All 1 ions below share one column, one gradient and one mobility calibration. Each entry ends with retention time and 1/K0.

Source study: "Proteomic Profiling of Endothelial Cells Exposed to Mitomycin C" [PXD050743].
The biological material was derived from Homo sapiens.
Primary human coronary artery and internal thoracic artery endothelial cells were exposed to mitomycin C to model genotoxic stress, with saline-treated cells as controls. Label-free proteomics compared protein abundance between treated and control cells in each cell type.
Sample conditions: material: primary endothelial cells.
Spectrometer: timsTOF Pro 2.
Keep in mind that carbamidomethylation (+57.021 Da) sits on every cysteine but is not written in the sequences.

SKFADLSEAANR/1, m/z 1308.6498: 14.9 min, 1/K0 1.548